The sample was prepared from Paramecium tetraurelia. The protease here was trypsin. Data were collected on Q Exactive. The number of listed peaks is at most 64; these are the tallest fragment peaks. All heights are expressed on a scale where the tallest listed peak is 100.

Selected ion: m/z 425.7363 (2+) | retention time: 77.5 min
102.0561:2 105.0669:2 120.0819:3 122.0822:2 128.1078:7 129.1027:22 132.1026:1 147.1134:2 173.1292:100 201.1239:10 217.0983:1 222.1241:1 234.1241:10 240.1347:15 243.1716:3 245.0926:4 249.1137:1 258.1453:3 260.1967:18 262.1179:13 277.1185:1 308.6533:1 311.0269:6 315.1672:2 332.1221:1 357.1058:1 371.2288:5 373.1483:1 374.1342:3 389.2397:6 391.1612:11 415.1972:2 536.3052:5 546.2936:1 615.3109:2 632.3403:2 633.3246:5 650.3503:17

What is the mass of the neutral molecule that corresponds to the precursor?
Result 849.458 Da; calc: (m/z − 1.00728) × 2.

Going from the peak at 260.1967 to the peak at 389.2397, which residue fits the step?
The difference is 129.0430, which corresponds to glutamate (E), residue mass 129.0426.

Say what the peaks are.
102.0561 = Imm-E | 120.0819 = Imm-F | 129.1027 = y1-H2O | 147.1134 = y1 | 173.1292 = a2 | 201.1239 = b2 | 234.1241 = internal NF-CO | 243.1716 = y2-NH3 | 260.1967 = y2 | 262.1179 = internal NF | 277.1185 = internal FE | 315.1672 = b3 | 371.2288 = y3-H2O | 373.1483 = internal NFE-H2O | 389.2397 = y3 | 391.1612 = internal NFE | 536.3052 = y4 | 632.3403 = y5-H2O | 633.3246 = y5-NH3 | 650.3503 = y5

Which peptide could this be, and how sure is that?
SLNFEIK
Chance of being right: 99%

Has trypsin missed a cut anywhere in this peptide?
No.